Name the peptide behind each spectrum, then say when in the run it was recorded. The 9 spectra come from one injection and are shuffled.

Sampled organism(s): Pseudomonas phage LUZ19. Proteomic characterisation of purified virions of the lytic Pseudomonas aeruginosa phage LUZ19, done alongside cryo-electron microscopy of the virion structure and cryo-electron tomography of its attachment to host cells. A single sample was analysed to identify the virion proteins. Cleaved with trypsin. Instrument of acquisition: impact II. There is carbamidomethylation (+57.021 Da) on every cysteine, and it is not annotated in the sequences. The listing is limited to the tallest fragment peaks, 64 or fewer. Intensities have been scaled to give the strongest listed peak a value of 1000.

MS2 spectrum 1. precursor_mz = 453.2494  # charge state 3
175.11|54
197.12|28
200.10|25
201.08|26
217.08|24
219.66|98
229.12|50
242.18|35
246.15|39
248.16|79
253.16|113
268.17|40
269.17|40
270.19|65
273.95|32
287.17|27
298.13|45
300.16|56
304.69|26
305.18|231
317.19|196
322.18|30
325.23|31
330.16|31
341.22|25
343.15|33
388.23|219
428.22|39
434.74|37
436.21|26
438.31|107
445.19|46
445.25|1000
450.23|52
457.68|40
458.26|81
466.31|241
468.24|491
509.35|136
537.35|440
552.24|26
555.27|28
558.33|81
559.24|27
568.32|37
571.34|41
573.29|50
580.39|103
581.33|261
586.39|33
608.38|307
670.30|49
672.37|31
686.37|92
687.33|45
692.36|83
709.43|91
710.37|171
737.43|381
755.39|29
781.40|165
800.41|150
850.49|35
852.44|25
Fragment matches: 445.25 y5, 388.23 y4, 317.19 y3, 800.41 b7, 686.37 b6, 458.26 b4, 558.33 y6, 300.16 y3-NH3, 175.11 y1, 229.12 y2-NH3, 445.19 internal-TDLD, 571.34 b5, 246.15 y2, 428.22 y5-NH3, 242.18 b2, 330.16 internal-TDL, 672.37 y7, 200.10 internal-GAA
Top candidate: LKTDLDNLGAAAR
Probability: 0.99
Alternatives: none
Retention time: 42.7 min

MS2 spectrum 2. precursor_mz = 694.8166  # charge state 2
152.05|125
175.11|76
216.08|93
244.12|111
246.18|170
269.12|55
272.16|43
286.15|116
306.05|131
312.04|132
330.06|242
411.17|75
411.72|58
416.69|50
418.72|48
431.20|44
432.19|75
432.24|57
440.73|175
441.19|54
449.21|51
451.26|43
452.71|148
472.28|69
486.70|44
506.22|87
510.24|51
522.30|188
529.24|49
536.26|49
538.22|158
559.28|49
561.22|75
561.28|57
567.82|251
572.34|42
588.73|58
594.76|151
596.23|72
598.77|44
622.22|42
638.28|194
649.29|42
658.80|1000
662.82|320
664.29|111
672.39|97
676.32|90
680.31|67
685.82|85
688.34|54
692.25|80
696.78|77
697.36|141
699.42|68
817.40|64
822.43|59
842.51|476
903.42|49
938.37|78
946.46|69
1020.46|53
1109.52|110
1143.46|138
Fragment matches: 662.82 precursor-CH4SO 2+, 638.28 y11 2+, 246.18 y2, 538.22 y9 2+, 594.76 y10 2+, 1143.46 b10, 676.32 y6, 506.22 y9-CH4SO 2+, 685.82 precursor-H2O 2+, 938.37 y8, 561.28 y5, 451.26 b4
Top candidate: ISLHDM[Oxidation]DEADVK
Probability: 0.99
Alternatives: none
Retention time: 40.4 min

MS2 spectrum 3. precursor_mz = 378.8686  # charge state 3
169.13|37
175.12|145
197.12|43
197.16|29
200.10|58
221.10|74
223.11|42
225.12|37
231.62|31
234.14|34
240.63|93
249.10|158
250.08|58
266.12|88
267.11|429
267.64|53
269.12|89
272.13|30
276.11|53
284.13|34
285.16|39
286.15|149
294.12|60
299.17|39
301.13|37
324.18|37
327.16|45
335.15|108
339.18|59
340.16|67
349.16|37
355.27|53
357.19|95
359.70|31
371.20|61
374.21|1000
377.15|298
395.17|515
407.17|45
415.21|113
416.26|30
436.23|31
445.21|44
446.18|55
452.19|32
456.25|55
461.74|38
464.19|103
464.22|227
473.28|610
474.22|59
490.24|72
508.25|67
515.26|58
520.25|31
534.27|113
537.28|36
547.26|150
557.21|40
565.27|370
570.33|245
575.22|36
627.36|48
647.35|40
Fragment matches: 374.21 y3, 473.28 y4, 395.17 b3, 267.11 b2, 565.27 b5, 377.15 b3-H2O, 570.33 y5, 249.10 b2-H2O, 547.26 b5-H2O, 286.15 y2-NH3, 175.12 y1, 357.19 y3-NH3, 266.12 internal-HQ, 490.24 b4-H2O, 508.25 b4, 456.25 y4-NH3, 627.36 y6, 299.17 internal-QLG, 537.28 a5, 436.23 internal-HQLG
Top candidate: EHQLGPVAQR
Probability: 0.99
Alternatives: none
Retention time: 27.7 min

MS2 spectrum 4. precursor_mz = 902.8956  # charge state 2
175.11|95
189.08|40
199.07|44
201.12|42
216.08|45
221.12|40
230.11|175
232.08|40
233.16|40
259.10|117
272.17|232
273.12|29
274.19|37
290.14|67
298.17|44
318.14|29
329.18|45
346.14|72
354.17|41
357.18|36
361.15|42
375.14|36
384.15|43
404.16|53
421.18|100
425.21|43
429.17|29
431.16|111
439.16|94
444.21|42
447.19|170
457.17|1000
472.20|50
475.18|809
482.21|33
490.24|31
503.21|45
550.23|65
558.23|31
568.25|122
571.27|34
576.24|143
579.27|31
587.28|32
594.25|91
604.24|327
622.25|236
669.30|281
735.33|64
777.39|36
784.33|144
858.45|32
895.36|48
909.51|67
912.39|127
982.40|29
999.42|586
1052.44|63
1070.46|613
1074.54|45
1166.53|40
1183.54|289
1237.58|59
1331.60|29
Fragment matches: 457.17 b4-H2O, 475.18 b4, 1070.46 y9, 999.42 y8, 604.24 b5-H2O, 1183.54 y10, 669.30 y5, 622.25 b5, 447.19 a4, 784.33 y6, 912.39 y7, 568.25 y4, 259.10 b2, 421.18 y3, 594.25 a5, 346.14 a3, 290.14 y2, 735.33 b6, 1052.44 y9-H2O, 404.16 y3-NH3, 895.36 y7-NH3, 982.40 y8-NH3, 273.12 y2-NH3
Top candidate: [Gln->pyro-Glu]-QFDTFLASQDTFMDR
Probability: 0.99
Alternatives: none
Retention time: 81.0 min

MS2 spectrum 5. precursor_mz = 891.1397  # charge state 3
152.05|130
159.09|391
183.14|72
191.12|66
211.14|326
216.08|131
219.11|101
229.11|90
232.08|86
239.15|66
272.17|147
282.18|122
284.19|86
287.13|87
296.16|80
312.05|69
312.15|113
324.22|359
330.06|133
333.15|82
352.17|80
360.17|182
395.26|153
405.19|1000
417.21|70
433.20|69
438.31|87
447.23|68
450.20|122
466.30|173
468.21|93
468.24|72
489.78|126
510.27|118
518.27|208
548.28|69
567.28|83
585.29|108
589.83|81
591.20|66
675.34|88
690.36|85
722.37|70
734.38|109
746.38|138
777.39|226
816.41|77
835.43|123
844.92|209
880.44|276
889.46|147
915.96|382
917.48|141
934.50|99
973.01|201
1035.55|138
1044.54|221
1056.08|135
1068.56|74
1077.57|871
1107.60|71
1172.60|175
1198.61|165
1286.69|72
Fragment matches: 405.19 b3, 1077.57 y21 2+, 915.96 y18 2+, 880.44 y17 2+, 1044.54 y9, 844.92 y16 2+, 518.27 b4, 1172.60 y10, 466.30 internal-PLLAA, 395.26 internal-PLLA, 746.38 y6, 219.11 b2, 675.34 y5, 816.41 y15 2+, 1068.56 y21-H2O 2+, 722.37 y13 2+, 447.23 internal-FWL, 191.12 a2
Top candidate: AFWLPLLAAGGMSALQQGLANKEER
Probability: 0.99
Alternatives: none
Retention time: 79.5 min

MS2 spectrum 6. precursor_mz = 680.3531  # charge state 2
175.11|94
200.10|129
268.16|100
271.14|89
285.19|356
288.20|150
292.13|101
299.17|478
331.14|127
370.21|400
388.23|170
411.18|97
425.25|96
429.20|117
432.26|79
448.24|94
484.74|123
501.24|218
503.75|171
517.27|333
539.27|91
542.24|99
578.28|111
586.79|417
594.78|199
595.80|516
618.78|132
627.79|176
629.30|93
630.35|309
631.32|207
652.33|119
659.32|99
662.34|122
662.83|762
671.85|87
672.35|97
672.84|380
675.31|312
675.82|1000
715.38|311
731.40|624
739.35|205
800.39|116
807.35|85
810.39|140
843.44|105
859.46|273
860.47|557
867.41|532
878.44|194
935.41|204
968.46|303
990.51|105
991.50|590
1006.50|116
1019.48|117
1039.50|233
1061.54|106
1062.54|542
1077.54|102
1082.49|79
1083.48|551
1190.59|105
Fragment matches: 731.40 y6, 299.17 b3, 586.79 y10-NH3 2+, 370.21 b4, 517.27 y4, 630.35 y5, 859.46 y7, 501.24 b5, 388.23 y3, 331.14 internal-QAM, 1061.54 y9, 843.44 b8, 990.51 y8, 672.35 precursor-NH3 2+ isotope, 629.30 b6, 271.14 internal-AQA, 671.85 precursor-NH3 2+
Top candidate: VAQAMQTLENVR
Probability: 0.99
Alternatives: none
Retention time: 46.4 min

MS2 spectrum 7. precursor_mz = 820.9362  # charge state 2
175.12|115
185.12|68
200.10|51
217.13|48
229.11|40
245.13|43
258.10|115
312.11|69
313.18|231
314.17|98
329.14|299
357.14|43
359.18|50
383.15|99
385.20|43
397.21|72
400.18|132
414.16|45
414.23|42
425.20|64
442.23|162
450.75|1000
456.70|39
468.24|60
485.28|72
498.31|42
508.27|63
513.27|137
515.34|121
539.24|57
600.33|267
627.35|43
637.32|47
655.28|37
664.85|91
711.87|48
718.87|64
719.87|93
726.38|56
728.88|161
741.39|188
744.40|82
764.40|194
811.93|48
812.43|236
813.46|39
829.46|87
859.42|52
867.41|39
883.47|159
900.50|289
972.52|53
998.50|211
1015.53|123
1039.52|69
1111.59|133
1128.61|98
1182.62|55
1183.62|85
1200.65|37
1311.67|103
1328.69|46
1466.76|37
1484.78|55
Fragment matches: 450.75 y8 2+, 900.50 y8, 600.33 y11 2+, 812.43 b8, 313.18 b3, 998.50 y9-NH3, 764.40 y14 2+, 741.39 y6-NH3, 442.23 b4, 728.88 y13 2+, 883.47 y8-NH3, 513.27 b5, 1111.59 y10-NH3, 400.18 internal-AQEA, 1015.53 y9, 515.34 y4, 1311.67 y12-NH3, 1128.61 y10, 314.17 internal-EAL, 719.87 y13-H2O 2+, 664.85 y12 2+, 829.46 y7, 425.20 b4-NH3, 508.27 y9 2+, 1182.62 y11-NH3, 811.93 precursor-H2O 2+, 1328.69 y12, 627.35 y5-NH3, 498.31 y4-NH3, 414.23 a4, 1466.76 b14
Top candidate: LAQEALDAANEALRR
Probability: 0.99
Alternatives: none
Retention time: 51.4 min

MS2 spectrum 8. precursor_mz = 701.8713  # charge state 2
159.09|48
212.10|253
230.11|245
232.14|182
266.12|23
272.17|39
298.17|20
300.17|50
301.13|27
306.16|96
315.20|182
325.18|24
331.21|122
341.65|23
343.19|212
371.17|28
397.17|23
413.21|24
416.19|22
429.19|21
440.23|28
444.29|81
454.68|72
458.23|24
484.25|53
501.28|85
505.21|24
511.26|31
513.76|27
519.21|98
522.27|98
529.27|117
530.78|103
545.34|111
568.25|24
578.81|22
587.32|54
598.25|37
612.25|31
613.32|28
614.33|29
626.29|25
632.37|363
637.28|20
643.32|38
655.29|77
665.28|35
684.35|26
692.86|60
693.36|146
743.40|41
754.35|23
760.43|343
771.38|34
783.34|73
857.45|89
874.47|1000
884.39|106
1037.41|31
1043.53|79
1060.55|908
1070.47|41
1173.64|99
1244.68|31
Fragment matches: 874.47 y8, 1060.55 y9, 632.37 y6, 760.43 y7, 212.10 b3-H2O, 230.11 b3, 343.19 b4, 232.14 y2, 315.20 a4, 693.36 precursor-NH3 2+, 331.21 y3, 529.27 b5, 545.34 y5, 530.78 y9 2+, 1173.64 y10, 522.27 y9-NH3 2+, 857.45 y8-NH3, 501.28 a5, 444.29 y4, 1043.53 y9-NH3, 692.86 precursor-H2O 2+, 587.32 y10 2+, 300.17 internal-LW, 743.40 y7-NH3, 643.32 b6, 771.38 b7, 1244.68 y11, 511.26 b5-H2O, 614.33 y11-NH3 2+, 301.13 internal-WN, 626.29 b6-NH3, 325.18 b4-H2O, 754.35 b7-NH3, 578.81 y10-NH3 2+, 429.19 internal-WNQ
Top candidate: ASALWNQSTLVGR
Probability: 0.99
Alternatives: none
Retention time: 53.9 min

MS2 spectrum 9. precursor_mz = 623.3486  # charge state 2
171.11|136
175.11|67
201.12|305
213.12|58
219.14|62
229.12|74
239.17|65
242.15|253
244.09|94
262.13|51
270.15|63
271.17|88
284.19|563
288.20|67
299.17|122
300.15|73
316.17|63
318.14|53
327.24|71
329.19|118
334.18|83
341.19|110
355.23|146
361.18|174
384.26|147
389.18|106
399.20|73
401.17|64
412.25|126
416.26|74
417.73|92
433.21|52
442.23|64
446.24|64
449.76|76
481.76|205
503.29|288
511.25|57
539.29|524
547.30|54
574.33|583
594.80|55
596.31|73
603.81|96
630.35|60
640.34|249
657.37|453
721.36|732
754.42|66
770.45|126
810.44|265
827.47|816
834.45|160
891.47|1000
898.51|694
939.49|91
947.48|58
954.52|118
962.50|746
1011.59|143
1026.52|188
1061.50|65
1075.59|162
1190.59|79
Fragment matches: 891.47 y8, 827.47 y8-CH4SO, 962.50 y9, 721.36 y6, 898.51 y9-CH4SO, 574.33 y5, 284.19 b3, 657.37 y6-CH4SO, 503.29 y4, 242.15 internal-QI, 481.76 y9 2+, 361.18 y6 2+, 1075.59 y10, 834.45 y7, 384.26 a5, 355.23 b4, 1011.59 y10-CH4SO, 770.45 y7-CH4SO, 412.25 b5, 329.19 y6-CH4SO 2+, 389.18 internal-AGIM[Oxidation], 417.73 y7 2+, 271.17 y2-NH3, 449.76 y9-CH4SO 2+, 416.26 y3, 327.24 a4, 288.20 y2, 446.24 y8 2+
Top candidate: GIIAGIM[Oxidation]ASQIR
Probability: 0.99
Alternatives: none
Retention time: 51.7 min